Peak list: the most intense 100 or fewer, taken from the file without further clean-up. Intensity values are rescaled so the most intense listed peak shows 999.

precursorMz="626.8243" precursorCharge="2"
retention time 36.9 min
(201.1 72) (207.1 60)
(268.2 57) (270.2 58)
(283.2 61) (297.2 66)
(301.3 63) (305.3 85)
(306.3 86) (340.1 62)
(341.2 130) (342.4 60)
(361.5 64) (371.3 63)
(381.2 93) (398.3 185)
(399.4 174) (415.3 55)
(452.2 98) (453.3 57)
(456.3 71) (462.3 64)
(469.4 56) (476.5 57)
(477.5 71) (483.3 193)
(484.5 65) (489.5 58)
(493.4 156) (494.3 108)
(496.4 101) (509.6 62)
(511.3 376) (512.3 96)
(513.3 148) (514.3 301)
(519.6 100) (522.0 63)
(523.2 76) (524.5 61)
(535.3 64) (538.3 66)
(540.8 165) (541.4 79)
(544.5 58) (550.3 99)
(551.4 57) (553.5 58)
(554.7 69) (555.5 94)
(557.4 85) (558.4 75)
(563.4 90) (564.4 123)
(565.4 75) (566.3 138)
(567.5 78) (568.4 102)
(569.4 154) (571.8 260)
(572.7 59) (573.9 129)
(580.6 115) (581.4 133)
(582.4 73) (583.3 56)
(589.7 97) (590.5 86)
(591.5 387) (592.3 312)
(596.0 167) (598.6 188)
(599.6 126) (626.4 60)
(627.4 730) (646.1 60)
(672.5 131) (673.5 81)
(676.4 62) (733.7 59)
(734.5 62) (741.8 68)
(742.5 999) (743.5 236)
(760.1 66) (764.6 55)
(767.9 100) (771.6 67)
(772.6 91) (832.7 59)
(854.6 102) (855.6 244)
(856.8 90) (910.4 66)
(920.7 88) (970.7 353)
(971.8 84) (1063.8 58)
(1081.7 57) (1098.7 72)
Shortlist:
#1 GPQDIDLDTIR(+10) [0.99]
Molecular formula: C46[13C]6H87N11[15N]4O20; Precursor error: +0.5 ppm; Cleavages seen: 7 of 10; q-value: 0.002; Protein match: Mitochondrial inner membrane i-AAA protease supercomplex subunit MGR1 (MGR1, P25573); Residues: 355-365; Protein's organism: Saccharomyces cerevisiae; Measured neutral mass: 1251.634 Da; Residues the ladder does not order: D6-L7, T9-R11
Interpreted peaks: 283.2 = b3, 381.2 = b4-NH3, 398.3 = b4, 399.4 = y3, 483.3 = a5, 493.4 = b5-H2O, 511.3 = b5, 512.3 = b5 13C, 514.3 = y4, 598.6 = y10++, 742.5 = y6, 743.5 = y6 13C, 854.6 = b8, 855.6 = y7, 856.8 = y7 13C, 970.7 = y8, 971.8 = y8 13C, 1081.7 = y9-NH3, 1098.7 = y9

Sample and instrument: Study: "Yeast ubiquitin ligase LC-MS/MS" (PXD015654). The origin of the sample is Saccharomyces cerevisiae. Experimental condition: material: cells; medium: synthetic complete medium (SILAC light/heavy); time: early logarithmic phase. Protease: trypsin. Which instrument and fragmentation? LTQ Orbitrap Velos and CID. Expect fragment mass errors of up to 0.5 m/z.